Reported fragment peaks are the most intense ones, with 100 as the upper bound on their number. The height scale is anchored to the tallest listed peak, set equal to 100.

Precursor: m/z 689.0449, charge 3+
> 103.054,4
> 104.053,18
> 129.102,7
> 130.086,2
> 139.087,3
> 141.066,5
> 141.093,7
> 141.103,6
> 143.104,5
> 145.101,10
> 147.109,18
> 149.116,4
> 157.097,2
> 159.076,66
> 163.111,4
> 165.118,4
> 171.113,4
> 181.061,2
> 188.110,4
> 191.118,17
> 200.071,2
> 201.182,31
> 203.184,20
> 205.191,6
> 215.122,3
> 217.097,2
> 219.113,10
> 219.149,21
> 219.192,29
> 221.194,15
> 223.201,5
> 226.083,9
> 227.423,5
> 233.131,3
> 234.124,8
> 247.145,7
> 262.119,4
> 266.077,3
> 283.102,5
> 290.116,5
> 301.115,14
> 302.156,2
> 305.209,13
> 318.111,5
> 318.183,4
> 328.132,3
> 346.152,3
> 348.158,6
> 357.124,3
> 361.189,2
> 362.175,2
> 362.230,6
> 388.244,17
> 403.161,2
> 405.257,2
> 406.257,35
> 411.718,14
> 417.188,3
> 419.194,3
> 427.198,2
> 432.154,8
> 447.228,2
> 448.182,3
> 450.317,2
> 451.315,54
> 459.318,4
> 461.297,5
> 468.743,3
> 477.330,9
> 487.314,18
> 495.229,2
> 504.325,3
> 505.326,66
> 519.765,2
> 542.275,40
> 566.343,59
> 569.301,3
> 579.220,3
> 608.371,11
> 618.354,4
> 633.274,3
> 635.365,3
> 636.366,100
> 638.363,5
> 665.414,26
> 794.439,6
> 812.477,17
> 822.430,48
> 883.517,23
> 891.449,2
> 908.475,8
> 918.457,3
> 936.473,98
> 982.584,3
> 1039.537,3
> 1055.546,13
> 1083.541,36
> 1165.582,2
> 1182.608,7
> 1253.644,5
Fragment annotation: y1 +K(itraq8) = 451.315; y2 +D = 566.343; y3 +V = 665.414; y4 +F = 812.477; y5 +A = 883.517; y6 +V = 982.584; b1 +(itraq8)-T = 406.257; b2 +V = 505.326; b3 +M = 636.366; b4 +E(cam) = 822.430; b5 +N = 936.473; b6 +F = 1083.541; b7 +V = 1182.608; b8 +A = 1253.644; b2-H2O = 487.314; b3-H2O = 618.354; b5-H2O = 918.457; b7-NH3 = 1165.582; a2 = 477.330; a3 = 608.371; a4 = 794.439; a5 = 908.475; a6 = 1055.546; int. VA = 171.113; int. AF-CO = 191.118; int. AF = 219.113; int. FV-CO = 219.149; int. NF-CO = 234.124; int. FV = 247.145; int. NF = 262.119; int. E(cam)N-H2O = 283.102; int. ME(cam)-CO = 290.116; int. E(cam)N = 301.115; int. ME(cam) = 318.111; int. ME(cam)N = 432.154; int. E(cam)NF = 448.182; int. ME(cam)NF = 579.220; immonium M = 104.053; intact tag = 305.209
Assignment: (itraq8)-TVME(cam)NFVAFVDK(itraq8) (0.90)
Elemental formula: C80[13C]14H149N21[15N]2O26S; Theoretical neutral mass: 2064.1175 Da; Precursor error: -2.3 ppm; Explained intensity: 64%; Bonds covered: 11 of 11; Order not fixed by the main ion series: none

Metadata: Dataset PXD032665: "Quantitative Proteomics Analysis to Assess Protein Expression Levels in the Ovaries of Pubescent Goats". This sample is of Capra hircus origin. Experimental condition: strain: Anhui white goat; material: ovary; itraq mix: prepubertal and pubertal ovaries. Cleavage enzyme: trypsin. The mass spectrometer was Q Exactive HF.